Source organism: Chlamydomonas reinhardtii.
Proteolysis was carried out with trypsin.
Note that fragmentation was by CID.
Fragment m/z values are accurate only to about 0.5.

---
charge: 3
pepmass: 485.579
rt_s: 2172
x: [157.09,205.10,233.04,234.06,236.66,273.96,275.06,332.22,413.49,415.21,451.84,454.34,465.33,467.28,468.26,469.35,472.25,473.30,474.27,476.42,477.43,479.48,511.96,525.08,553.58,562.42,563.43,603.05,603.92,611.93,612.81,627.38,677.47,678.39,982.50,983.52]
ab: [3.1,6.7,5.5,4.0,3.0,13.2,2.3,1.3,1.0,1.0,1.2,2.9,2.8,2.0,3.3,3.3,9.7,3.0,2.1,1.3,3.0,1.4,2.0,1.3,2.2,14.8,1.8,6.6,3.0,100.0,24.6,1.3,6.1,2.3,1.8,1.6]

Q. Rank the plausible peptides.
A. TMVTDEGDAIFKK (99%)

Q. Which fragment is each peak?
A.
a2 205.10
b2 233.04
y8²⁺ 454.34
y10²⁺ 562.42
y11²⁺ 611.93

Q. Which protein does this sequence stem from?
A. S1 motif domain-containing protein (CHLRE_12g490000v5, A0A2K3D261), residues 148 to 160.

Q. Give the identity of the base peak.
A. m/z 611.93 is assigned as y11²⁺, that is, the last 11 residues (VTDEGDAIFKK), charge 2+.